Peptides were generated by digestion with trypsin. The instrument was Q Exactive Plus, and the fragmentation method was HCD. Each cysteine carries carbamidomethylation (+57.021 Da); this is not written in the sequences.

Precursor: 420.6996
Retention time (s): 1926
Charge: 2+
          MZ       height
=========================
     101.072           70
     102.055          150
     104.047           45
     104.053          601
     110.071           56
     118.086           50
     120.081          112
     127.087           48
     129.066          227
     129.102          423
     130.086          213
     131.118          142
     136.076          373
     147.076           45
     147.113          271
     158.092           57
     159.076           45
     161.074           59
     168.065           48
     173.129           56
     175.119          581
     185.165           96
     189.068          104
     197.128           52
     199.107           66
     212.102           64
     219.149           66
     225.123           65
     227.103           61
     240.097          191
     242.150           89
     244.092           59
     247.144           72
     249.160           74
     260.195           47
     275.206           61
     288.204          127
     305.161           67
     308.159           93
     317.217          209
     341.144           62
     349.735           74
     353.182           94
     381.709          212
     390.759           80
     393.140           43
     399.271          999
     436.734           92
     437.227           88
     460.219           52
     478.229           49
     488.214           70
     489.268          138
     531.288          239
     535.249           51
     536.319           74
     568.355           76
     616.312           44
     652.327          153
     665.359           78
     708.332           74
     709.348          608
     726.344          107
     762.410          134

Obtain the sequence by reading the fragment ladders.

The precursor at m/z 420.6996, charge 2+, has a neutral mass of 839.385 Da.

In the y series, reading runs from the C-terminus and begins at water plus a proton (19.018):
y1 147.113: +128.095 = K
y2 260.195: +113.082 = L/I
y3 317.217: +57.022 = G
y5 489.268: +172.051 = a gap that may be D + G (this step gives no order)
y6 652.327: +163.059 = Y
y7 709.348: +57.021 = G
Last y -> MH+ (whole peptide): 131.04 = M

Together the steps give MGY[gap 172.051]GLK, with each open stretch written as its mass. Read L as L or I.

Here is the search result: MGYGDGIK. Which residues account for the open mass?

GD weighs 172.048, for the gap of 172.051.
The peptide's calculated mass is 839.385 Da.

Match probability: 0.99
Fragment ions: 104.053 = immonium M, 129.102 = y1-H2O, 130.086 = y1-NH3, 136.076 = immonium Y, 147.113 = y1, 161.074 = a2, 189.068 = b2, 260.195 = y2, 317.217 = y3, 393.140 = internal GYGD, 489.268 = y5, 652.327 = y6, 709.348 = y7